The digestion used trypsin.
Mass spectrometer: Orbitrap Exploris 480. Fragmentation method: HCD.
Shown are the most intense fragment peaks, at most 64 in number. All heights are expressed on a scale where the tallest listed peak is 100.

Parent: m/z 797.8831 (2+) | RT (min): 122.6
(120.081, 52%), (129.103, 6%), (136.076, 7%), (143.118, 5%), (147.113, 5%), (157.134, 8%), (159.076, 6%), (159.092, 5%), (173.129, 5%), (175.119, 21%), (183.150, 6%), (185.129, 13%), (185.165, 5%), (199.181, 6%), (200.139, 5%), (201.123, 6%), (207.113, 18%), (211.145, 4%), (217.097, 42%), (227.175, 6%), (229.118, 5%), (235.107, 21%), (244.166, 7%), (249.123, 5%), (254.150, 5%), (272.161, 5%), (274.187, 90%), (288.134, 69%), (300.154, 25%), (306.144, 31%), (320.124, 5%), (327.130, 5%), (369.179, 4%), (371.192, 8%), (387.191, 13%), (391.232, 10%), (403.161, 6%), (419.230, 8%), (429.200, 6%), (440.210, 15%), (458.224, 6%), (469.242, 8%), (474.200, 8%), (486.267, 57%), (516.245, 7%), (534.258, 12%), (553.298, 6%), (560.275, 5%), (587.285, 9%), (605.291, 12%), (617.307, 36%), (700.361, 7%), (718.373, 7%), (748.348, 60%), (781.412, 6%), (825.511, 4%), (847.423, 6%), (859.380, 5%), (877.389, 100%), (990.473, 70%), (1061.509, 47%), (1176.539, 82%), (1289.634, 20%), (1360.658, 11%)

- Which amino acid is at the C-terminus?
  Arginine, symbol R.

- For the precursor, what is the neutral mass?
  Mass (neutral) 1593.752 Da, computed as (m/z − 1.00728) × 2.

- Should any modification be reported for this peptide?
  Negative.

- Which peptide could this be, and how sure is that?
  FSALDALEMMPDVR (99%)

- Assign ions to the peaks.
  imm F	120.081
int AL-CO	157.134
int SA	159.076
y1	175.119
int AL	185.129
int LD-CO	201.123
a2	207.113
b2-H2O	217.097
int LD	229.118
b2	235.107
int SAL-H2O	254.150
int SAL	272.161
y2	274.187
b3-H2O	288.134
int ALD	300.154
b3	306.144
int ALDA	371.192
a4	391.232
b4	419.230
int DALE	429.200
y4-NH3	469.242
y4	486.267
b5-H2O	516.245
b5	534.258
b6-H2O	587.285
b6	605.291
y5	617.307
b7-H2O	700.361
b7	718.373
y6	748.348
b8	847.423
y7-H2O	859.380
y7	877.389
y8	990.473
y9	1061.509
y10	1176.539
y12	1360.658